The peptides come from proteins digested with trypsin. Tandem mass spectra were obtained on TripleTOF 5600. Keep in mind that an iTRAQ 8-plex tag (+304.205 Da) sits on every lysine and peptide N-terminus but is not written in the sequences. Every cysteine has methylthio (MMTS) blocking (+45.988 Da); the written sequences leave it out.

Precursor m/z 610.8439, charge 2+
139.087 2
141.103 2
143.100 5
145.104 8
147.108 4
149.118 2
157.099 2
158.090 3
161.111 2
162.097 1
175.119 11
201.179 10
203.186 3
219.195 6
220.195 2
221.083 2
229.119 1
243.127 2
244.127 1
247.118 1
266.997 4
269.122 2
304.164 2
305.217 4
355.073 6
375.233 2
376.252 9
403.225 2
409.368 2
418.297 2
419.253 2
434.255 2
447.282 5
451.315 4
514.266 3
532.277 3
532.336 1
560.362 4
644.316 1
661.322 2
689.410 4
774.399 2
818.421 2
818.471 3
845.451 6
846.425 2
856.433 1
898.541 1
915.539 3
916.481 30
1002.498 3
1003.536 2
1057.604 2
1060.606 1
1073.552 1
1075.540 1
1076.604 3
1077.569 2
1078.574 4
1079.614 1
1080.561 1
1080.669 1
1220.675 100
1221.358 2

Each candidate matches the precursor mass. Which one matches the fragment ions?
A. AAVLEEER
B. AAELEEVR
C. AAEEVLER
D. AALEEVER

Answer D: AALEEVER. Match counts for b and y ions: 6 for A, 9 for B, 6 for C and 12 for D.

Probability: 0.99
Explained peaks:
- 158.090: y1-NH3
- 175.119: y1
- 304.164: y2
- 376.252: b1
- 403.225: y3
- 447.282: b2
- 514.266: y4-H2O
- 532.277: y4
- 560.362: b3
- 661.322: y5
- 689.410: b4
- 774.399: y6
- 818.471: b5
- 845.451: y7
- 1220.675: prec